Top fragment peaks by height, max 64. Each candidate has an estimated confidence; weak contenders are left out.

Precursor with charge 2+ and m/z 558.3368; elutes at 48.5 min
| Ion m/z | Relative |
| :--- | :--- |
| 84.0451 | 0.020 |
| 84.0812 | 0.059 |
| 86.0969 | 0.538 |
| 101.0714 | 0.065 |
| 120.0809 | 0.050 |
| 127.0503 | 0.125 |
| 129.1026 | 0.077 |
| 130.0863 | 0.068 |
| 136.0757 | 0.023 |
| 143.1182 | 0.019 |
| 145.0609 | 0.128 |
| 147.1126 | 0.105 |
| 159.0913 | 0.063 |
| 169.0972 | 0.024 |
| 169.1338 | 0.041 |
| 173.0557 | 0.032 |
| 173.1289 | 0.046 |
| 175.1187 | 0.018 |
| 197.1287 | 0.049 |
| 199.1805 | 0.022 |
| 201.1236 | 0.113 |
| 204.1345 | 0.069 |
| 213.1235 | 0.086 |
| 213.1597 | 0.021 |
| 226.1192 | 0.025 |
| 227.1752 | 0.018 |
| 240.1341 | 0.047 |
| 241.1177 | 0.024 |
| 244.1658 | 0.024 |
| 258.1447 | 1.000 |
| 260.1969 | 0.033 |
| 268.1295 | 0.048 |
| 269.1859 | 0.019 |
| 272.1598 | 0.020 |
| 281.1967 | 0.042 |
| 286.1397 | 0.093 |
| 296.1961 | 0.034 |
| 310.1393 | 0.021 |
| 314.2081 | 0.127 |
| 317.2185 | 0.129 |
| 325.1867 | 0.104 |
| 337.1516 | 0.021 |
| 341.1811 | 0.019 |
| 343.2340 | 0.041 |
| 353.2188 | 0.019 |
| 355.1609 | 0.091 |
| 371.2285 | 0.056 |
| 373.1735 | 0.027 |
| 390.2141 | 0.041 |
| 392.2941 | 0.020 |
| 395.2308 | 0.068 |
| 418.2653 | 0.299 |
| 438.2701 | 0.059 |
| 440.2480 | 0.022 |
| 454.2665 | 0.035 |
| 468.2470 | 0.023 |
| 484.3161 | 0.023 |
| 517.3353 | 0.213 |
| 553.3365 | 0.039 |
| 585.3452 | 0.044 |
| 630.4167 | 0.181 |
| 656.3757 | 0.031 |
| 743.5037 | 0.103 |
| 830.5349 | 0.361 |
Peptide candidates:
1) (+57.02)-DLSLIVTGLK (favoured)
2) D(+57.02)LSLIVTGLK (outside chance)
The site of the modification is ambiguous.
Source protein: Titin (Ttn, A2ASS6) | Protein's organism: Mus musculus | Observed mass: 1114.659 Da
Explained peaks (top candidate): imm. K-NH3 at 84.0812; imm. L/I at 86.0969; y1-H2O at 129.1026; y1-NH3 at 130.0863; a1 at 145.0609; y1 at 147.1126; b1 at 173.0557; int. LS-CO at 173.1289; int. LI-CO at 199.1805; int. LS at 201.1236; int. IV at 213.1597; int. LI at 227.1752; a2 at 258.1447; y2 at 260.1969; b2-H2O at 268.1295; int. TGL at 272.1598; b2 at 286.1397; int. LSL-H2O at 296.1961; int. LSL at 314.2081; y3 at 317.2185; b3-H2O at 355.1609; int. IVTG at 371.2285; b3 at 373.1735; y4 at 418.2653; b4-H2O at 468.2470; y5 at 517.3353; y6 at 630.4167; y7 at 743.5037; y8 at 830.5349

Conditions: This sample is of Mus musculus origin. Conditions of this sample: strain: C57BL/6; material: knee joint cartilage; health: osteoarthritis (anterior cruciate ligament transection). Protease: trypsin. Instrument used: Q Exactive HF.